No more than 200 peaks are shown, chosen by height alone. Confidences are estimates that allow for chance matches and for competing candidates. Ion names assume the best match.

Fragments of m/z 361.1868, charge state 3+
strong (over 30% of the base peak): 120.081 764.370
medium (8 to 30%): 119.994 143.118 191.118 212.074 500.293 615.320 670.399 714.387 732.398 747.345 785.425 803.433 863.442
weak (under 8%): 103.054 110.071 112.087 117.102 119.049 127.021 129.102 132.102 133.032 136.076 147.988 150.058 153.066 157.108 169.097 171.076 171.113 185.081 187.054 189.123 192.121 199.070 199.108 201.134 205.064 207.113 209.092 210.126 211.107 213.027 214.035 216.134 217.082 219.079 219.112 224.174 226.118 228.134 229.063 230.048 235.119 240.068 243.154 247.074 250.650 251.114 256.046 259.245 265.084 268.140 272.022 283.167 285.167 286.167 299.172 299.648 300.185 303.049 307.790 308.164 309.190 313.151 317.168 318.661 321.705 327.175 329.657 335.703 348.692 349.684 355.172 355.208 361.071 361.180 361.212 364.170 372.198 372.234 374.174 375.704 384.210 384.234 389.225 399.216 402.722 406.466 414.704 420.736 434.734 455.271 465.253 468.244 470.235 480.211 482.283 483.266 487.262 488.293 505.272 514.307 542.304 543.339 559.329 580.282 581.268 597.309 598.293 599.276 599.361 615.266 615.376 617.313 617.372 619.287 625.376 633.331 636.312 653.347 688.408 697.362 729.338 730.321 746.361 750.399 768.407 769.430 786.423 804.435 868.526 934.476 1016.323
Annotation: y1 at 150.06 | y2 at 265.08 | y4 at 480.21 | y5 at 636.31 | y5 2+ at 318.66 | y6 at 764.37 | y7 at 863.44 | y8 at 934.48 | b2 at 219.11 | y2-H2O at 247.07 | y5-NH3 at 619.29 | y6-H2O at 746.36 | y6-NH3 at 747.35 | y6-NH3 2+ at 374.17 | a2 at 191.12 | internal AV-CO at 143.12 | internal AV at 171.11 | internal SK at 216.13 | internal VQ at 228.13 | internal QR at 285.17 | internal AVQ at 299.17 | internal QRS at 372.20 | internal RSK at 372.23 | internal VQR at 384.23 | internal AVQR at 455.27 | internal RSKD at 487.26 | internal QRSK at 500.29 | imm. R-NH3 at 112.09 | imm. F at 120.08 | a2 iso1 at 192.12 | internal QR iso1 at 286.17
Interpretation: FAVQRSKDM
Match confidence: 99%
Modified residues: none; Calculated monoisotopic mass: 1080.5386 Da; Mass error: -0.0 ppm; Share of listed intensity explained: 53%; Backbone bonds with an ion: 7 of 8; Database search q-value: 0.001; Source protein: E3 ubiquitin-protein ligase makorin-1 (MKRN1, Q9UHC7); Residues: 271-279

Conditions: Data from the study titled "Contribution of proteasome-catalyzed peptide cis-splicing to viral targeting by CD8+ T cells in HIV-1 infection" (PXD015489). Organism of origin: Homo sapiens. Sample conditions: strain: CD4.221 HLA-C*03:03 transfectant; material: B cell line cells; treatment: HIV-1 NL4-3 infection; extract: HLA class I-bound peptides (W6/32 immunoprecipitation). Protease treatment was omitted before the peptides were measured. Spectra were acquired on Orbitrap Fusion Lumos.